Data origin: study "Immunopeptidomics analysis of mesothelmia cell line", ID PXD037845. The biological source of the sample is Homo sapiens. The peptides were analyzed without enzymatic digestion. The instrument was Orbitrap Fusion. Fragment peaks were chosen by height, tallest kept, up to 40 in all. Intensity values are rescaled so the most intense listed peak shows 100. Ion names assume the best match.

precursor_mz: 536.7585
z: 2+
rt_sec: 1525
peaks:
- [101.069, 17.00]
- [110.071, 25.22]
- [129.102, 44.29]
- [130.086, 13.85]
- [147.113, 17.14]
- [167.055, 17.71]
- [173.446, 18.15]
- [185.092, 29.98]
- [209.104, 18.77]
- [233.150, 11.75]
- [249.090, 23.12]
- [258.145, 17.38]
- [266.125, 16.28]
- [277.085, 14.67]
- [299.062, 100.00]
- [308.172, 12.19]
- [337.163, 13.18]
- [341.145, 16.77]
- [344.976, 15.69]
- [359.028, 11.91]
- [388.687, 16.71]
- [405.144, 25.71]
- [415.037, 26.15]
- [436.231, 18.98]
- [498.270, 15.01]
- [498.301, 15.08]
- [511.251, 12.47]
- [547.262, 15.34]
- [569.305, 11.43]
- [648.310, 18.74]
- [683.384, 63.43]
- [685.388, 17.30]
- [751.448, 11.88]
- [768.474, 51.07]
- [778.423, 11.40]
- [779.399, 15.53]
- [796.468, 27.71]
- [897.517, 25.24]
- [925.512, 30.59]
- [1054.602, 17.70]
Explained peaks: 233.150 [y2 +TI], 498.270 [y4 +HQ], 569.305 [y5 +A], 277.085 [b2 +M(ox)E], 405.144 [b3 +Q], 778.423 [y7-H2O], 779.399 [y7-NH3], 341.145 [b3-CH4SO], 511.251 [b5-CH4SO], 648.310 [b6-CH4SO], 249.090 [a2], 110.071 [immonium H]
Ranked matches:
1. M(ox)EQVAHQTI	firm, 99%
PTMs: oxidation on M1
Chemical formula: C44H73N13O16S
Share of listed intensity explained: 22%
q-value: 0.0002
Protein: Hsp90 co-chaperone Cdc37 (CDC37, Q16543)
Residues: 206-214
Observed mass: 1071.502 Da
Likely also present: RVLEQGLEK, charge 2, m/z 536.31; its peaks: 147.113 [y1], 498.301 [b4], 683.384 [b6], 796.468 [b7], 925.512 [b8]